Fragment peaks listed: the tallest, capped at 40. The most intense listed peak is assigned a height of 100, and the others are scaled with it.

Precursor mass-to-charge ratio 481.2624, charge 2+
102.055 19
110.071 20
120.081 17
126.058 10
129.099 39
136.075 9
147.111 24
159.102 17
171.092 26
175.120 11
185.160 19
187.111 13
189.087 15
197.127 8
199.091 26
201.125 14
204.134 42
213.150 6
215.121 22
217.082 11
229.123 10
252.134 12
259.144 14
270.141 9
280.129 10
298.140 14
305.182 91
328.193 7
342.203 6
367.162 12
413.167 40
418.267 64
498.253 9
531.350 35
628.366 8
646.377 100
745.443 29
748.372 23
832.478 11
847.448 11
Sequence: ESVDIITGK
Estimated probability: 0.99
Molecular formula: C41H72N10O16
Monoisotopic mass: 960.5128 Da
Mass error: -2.6 ppm
Explained intensity: 61%
Neutral mass: 960.510 Da
Peak annotations:
ion	m/z
y1	147.111
y2	204.134
y3	305.182
y4	418.267
y5	531.350
y6	646.377
y7	745.443
y8	832.478
b2	217.082
y2-NH3	187.111
y4-NH3 2+	201.125
y6-H2O	628.366
b3-H2O	298.140
b4-H2O	413.167
a1	102.055
a2	189.087
int. DII	342.203

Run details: Peptides were produced with trypsin as the protease.